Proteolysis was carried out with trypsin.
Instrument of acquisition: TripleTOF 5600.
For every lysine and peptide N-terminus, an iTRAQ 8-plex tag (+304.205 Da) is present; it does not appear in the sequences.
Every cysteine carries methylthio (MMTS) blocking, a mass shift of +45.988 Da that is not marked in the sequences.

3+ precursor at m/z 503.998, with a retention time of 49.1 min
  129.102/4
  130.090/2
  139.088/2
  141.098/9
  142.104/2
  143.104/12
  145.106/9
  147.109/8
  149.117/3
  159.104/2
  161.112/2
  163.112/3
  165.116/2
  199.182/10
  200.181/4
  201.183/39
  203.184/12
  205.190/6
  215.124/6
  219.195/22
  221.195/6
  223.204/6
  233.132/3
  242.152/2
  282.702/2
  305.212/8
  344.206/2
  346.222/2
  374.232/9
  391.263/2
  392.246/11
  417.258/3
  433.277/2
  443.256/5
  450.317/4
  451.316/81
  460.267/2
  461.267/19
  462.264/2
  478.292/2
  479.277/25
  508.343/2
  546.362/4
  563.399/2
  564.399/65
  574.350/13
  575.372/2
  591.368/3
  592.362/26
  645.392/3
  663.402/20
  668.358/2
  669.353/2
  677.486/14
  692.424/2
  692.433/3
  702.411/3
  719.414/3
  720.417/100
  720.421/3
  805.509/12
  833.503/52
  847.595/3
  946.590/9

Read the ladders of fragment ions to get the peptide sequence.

The precursor ion at m/z 503.998 carries charge 3+, so its neutral mass is 1508.972 Da.

From the C-terminus, the y series, with water plus one proton (19.018) as its origin:
y1 451.316: +432.298 = K(+304.21)
y2 564.399: +113.083 = L/I
y3 677.486: +113.087 = L/I
y5 847.595: +170.109 = tentatively A + V, or G + L/I, order unknown
Going from the last y ion to the whole peptide (MH+): 662.38 = an unread stretch

b-ion ladder, read starting at the N-terminus, from a single proton (1.007):
b1 392.246: +391.239 = S with the terminal +304.21
b2 479.277: +87.031 = S
b3 592.362: +113.085 = L/I
b4 663.402: +71.040 = A
b5 720.421: +57.019 = G
b6 833.503: +113.082 = L/I
b7 946.590: +113.087 = L/I
Whole peptide (MH+, less water) minus the last b ion: 545.38 = tentatively K(+304.21) + L/I, order unknown

The match is SSIAGLLLK (calculated mass 1508.975 Da). The steps do not tell L from I, so the letters chosen there are not shown by the ladders.

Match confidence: secure, 99%
Peak annotations:
451.316 → y1+
564.399 → y2+
282.702 → y2++
677.486 → y3+
847.595 → y5+
392.246 → b1+
479.277 → b2+
592.362 → b3+
663.402 → b4+
720.421 → b5+
833.503 → b6+
946.590 → b7+
461.267 → b2-H2O+
574.350 → b3-H2O+
645.392 → b4-H2O+
702.411 → b5-H2O+
692.424 → a5+
805.509 → a6+
242.152 → int IAG
305.212 → intact tag